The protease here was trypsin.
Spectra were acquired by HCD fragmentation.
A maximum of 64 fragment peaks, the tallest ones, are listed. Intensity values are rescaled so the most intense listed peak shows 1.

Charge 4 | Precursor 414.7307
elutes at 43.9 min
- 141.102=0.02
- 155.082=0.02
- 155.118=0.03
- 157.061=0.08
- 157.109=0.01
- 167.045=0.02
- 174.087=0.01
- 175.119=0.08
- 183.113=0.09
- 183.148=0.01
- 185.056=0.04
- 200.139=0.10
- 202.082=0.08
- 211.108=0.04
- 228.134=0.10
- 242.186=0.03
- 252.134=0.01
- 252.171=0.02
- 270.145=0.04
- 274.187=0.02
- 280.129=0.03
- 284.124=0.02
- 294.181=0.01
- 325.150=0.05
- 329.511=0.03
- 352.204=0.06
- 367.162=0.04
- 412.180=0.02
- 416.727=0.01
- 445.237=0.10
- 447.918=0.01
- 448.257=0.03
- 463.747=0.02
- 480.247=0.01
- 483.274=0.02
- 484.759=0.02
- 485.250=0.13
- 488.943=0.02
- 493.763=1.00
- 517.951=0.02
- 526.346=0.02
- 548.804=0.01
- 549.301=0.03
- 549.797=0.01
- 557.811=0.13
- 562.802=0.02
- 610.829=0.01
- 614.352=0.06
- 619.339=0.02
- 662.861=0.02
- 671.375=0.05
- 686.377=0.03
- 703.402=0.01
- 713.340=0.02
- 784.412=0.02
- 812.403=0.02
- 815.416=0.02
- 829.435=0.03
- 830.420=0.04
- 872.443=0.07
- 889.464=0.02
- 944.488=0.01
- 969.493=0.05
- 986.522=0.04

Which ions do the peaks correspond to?
175.119 y1 +R, 274.187 y2 +V, 703.402 y5 +C[Carbamidomethyl]LR, 352.204 y5^2+, 416.727 y6^2+ +E, 889.464 y7 +G, 445.237 y7^2+, 986.522 y8 +P, 493.763 y8^2+, 329.511 y8^3+, 557.811 y9^2+ +K, 614.352 y10^2+ +L, 671.375 y11^2+ +N, 447.918 y11^3+, 202.082 b2 +SN, 157.109 y1-18, 526.346 y4-17, 686.377 y5-17, 815.416 y6-17, 872.443 y7-17, 969.493 y8-17, 484.759 y8-18^2+, 485.250 y8-17^2+, 548.804 y9-18^2+, 549.301 y9-17^2+, 662.861 y11-17^2+, 185.056 b2-17, 412.180 b4-17, 174.087 a2, 155.082 int. PG, 200.139 int. NL-28, 228.134 int. NL, 242.186 int. LK, 284.124 int. PGE, 713.340 int. PGEC[Carbamidomethyl]LR

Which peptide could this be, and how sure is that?
#1 SNLNLKPGEC[Carbamidomethyl]LRVR (confidence 99%)

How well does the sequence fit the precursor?
With a calculated m/z of 414.7307, the error comes to 0.0 ppm.